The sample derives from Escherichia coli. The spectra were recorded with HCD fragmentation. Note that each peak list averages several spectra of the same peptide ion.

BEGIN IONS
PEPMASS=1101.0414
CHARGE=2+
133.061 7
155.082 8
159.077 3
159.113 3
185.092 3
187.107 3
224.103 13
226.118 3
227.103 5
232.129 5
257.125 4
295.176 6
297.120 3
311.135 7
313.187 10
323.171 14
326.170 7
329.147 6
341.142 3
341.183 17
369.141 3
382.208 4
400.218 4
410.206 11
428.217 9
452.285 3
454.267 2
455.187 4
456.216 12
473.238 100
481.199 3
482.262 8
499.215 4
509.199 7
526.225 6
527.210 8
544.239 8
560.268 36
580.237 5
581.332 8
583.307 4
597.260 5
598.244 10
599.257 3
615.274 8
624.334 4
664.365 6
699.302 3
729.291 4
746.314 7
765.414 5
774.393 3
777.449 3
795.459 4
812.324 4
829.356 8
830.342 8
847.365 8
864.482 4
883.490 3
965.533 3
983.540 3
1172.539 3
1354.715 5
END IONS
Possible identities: {"SAENAAAMTPEVGVVTLSPGSVN": "firm, 99%"}
Modifications: none
Calculated mass: 2200.0682 Da
From protein: Multidrug resistance protein MdtE (mdtE, P37636)
Position in protein: 25-47
Species: Escherichia coli
Residues whose order the peaks leave open: S1-A2, E3-A6, P10-V12, G13-V15, T16-L17, P19-S21
Interpreted peaks: y5 (473.238), y6 (560.268), PGSV internal (341.183), y5-NH3 (456.216), b7-NH3 (598.244), b7 (615.274), PG internal (155.082), PEVGVV internal (581.332), PEVGV internal (482.262), b6 (544.239), b9 (847.365), b6-NH3 (527.210), b9-NH3 (830.342), b9-H2O (829.356), b8 (746.314), PEV internal (326.170), y1 (133.061), b6-H2O (526.225), SPGS internal (329.147), PE internal (227.103), b7-H2O (597.260), y14 (1354.715), y2 (232.129), b8-NH3 (729.291), NAA internal (257.125), b5-H2O (455.187), SV internal (187.107), SP internal (185.092), SV-CO internal (159.113), y8 (774.393), b7-NH3 13C (599.257), b2 (159.077), b12 (1172.539)